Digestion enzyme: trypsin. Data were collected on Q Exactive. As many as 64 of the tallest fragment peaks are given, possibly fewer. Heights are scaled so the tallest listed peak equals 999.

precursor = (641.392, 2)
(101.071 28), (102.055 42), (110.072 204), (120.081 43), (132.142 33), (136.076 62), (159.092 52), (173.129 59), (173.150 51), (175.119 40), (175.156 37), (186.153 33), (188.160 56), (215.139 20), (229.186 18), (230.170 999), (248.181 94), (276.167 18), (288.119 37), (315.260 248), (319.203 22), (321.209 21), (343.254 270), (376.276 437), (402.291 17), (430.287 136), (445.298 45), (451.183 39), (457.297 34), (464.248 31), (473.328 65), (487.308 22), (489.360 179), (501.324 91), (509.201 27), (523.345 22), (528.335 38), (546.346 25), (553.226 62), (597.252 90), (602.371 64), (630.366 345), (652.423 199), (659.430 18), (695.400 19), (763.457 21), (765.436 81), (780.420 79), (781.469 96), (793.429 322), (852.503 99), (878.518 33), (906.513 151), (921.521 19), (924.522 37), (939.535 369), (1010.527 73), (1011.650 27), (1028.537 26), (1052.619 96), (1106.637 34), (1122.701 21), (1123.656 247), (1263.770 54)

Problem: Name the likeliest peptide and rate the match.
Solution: (+229.16)-ISAEYIK(+229.16)
P(correct): 0.99
Alternatives: none found

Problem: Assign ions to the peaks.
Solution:
376.276: y1
489.360: y2
652.423: y3
781.469: y4
852.503: y5
939.535: y6
343.254: b1
430.287: b2
501.324: b3
630.366: b4
793.429: b5
906.513: b6
763.457: y4-H2O
921.521: y6-H2O
315.260: a1
402.291: a2
473.328: a3
602.371: a4
765.436: a5
878.518: a6
288.119: internal SAE
451.183: internal SAEY
102.055: imm E
136.076: imm Y
230.170: cleaved tag

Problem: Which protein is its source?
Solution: Peptide ABC transporter substrate-binding protein (TMSFP482_08790, A0A5S9C423), residues 394 to 400; the same sequence is also encoded elsewhere (other genes: 8).

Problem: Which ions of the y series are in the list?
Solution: y1, y2, y3, y4, y5 and y6.